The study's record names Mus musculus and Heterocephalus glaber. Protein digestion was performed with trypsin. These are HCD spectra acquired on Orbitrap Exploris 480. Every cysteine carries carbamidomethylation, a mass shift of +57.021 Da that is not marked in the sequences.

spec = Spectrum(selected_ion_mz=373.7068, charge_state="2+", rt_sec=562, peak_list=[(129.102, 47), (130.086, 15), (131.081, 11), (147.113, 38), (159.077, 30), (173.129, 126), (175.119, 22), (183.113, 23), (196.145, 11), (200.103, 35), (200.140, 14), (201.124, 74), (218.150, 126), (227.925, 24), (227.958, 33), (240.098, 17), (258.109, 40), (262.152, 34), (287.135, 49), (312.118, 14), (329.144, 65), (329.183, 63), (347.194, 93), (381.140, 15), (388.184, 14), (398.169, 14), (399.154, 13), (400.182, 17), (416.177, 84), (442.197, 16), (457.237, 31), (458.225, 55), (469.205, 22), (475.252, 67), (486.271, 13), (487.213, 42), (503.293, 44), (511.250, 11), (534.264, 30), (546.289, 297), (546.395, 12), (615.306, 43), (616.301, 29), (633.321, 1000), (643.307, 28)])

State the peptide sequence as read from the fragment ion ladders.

Precursor (2+) at m/z 373.7068: neutral mass 745.399 Da.

Reading the y ions from the C-terminus, with water plus a proton (19.018) as the start:
y1 147.113: +128.095 = K
y2 218.150: +71.037 = A
y3 347.194: +129.044 = E
y4 475.252: +128.058 = Q
y5 546.289: +71.037 = A
y6 633.321: +87.032 = S
From the last y ion up to MH+: 113.09 = L/I

The spectrum is assigned to ISAQEAK, calculated mass 745.397 Da. Telling L from I takes more than these masses.

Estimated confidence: 99%
Annotated peaks: 129.102 -> y1-H2O, 130.086 -> y1-NH3, 131.081 -> internal SA-CO, 147.113 -> y1, 159.077 -> internal SA, 173.129 -> a2, 183.113 -> b2-H2O, 200.103 -> internal AQ, 200.140 -> y2-H2O, 201.124 -> b2, 218.150 -> y2, 240.098 -> internal QE-H2O, 258.109 -> internal QE, 287.135 -> internal SAQ, 329.144 -> internal AQE, 329.183 -> y3-H2O, 347.194 -> y3, 400.182 -> internal AQEA, 416.177 -> internal SAQE, 457.237 -> y4-H2O, 458.225 -> y4-NH3, 475.252 -> y4, 511.250 -> b5-H2O, 546.289 -> y5, 615.306 -> y6-H2O, 616.301 -> y6-NH3, 633.321 -> y6